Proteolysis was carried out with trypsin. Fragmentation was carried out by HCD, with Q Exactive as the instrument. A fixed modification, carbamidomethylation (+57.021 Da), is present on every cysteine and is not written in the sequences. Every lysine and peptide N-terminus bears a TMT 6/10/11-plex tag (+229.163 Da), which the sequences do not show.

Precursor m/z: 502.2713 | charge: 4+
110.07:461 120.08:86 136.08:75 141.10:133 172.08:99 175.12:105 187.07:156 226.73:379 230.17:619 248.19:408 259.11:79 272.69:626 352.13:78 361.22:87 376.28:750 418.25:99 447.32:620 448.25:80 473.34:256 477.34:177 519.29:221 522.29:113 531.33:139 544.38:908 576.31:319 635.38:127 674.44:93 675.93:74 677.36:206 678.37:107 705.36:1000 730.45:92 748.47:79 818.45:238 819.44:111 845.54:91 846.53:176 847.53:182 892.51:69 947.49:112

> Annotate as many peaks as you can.
376.28 -> y1+ +K | 447.32 -> y2+ +A | 544.38 -> y3+ +P | 272.69 -> y3++ | 730.45 -> y5+ +GE | 361.22 -> b1+ +M | 448.25 -> b2+ +S | 519.29 -> b3+ +A | 576.31 -> b4+ +G | 705.36 -> b5+ +E | 818.45 -> b6+ +L | 947.49 -> b7+ +E | 677.36 -> a5+ | 172.08 -> int GN | 187.07 -> int GE | 259.11 -> int SGN | 230.17 -> tag ion | 678.37 -> a5+ isotope

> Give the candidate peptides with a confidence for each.
MSAGELESGNAGEPAK (near certain)